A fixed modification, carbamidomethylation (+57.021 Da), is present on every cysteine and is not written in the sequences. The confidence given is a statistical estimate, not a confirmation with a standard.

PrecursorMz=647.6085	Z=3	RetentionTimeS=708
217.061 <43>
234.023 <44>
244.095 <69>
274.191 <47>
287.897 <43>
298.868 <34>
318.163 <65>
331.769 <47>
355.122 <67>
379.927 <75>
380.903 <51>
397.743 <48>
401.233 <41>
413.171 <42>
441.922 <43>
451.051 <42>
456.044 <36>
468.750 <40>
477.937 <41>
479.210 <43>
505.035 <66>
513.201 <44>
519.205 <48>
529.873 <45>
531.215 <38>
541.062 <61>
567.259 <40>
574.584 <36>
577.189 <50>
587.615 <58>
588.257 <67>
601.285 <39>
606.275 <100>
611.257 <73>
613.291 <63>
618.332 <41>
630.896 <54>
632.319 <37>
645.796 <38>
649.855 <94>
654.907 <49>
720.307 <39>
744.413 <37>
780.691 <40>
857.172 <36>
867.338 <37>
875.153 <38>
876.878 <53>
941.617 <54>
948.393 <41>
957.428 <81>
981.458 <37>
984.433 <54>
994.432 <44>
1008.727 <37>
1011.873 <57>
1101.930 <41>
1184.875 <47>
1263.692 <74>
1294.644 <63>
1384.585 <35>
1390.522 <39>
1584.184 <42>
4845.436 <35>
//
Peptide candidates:
* FNENTNYTYSTASEDGK	60%
* something unlisted	40%
Annotated peaks: y9++ (479.21), y6-H2O+ (588.26), y6+ (606.28), y11++ (611.26), b6+ (720.31), y9+ (957.43)

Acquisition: Source organism: Halobacterium salinarum NRC-1. Conditions of this sample: strain: NRC-1; material: cell envelope extract; extract: cell envelope proteins, tryptic digest. The proteins underwent trypsin digestion. The instrument in this experiment was maXis.